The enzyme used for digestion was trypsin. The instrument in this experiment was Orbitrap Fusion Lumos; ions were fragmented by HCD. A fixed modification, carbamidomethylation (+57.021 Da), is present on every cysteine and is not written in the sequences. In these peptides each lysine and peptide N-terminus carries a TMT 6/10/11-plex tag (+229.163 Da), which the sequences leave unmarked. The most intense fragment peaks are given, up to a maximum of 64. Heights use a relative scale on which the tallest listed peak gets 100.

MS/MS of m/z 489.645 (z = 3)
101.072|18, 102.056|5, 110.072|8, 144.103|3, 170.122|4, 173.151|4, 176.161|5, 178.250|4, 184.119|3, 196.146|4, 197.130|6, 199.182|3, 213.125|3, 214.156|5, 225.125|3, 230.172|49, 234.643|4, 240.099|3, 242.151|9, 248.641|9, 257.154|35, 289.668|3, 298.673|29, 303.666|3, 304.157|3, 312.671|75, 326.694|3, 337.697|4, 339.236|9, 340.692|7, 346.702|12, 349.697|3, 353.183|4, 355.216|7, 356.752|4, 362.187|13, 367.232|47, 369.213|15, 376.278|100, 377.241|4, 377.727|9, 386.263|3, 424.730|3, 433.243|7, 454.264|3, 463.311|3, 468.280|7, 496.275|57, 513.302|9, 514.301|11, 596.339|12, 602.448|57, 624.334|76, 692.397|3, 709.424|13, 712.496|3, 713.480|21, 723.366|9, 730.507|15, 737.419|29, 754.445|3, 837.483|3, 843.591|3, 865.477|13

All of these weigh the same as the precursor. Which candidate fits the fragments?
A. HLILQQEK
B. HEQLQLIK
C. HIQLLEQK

HEQLQLIK, candidate B.

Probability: 99%
Explained peaks: 376.278 is y1 +K, 602.448 is y3 +LI, 730.507 is y4 +Q, 843.591 is y5 +L, 367.232 is b1 +H, 184.119 is b1²⁺, 496.275 is b2 +E, 248.641 is b2²⁺, 624.334 is b3 +Q, 312.671 is b3²⁺, 737.419 is b4 +L, 369.213 is b4²⁺, 865.477 is b5 +Q, 433.243 is b5²⁺, 712.496 is y4-H2O, 713.480 is y4-NH3, 303.666 is b3-H2O²⁺, 304.157 is b3-NH3²⁺, 424.730 is b5-NH3²⁺, 339.236 is a1, 468.280 is a2, 596.339 is a3, 709.424 is a4, 837.483 is a5, 214.156 is internal QL-CO, 242.151 is internal QL, 101.072 is imm(Q), 102.056 is imm(E), 110.072 is imm(H), 230.172 is whole tag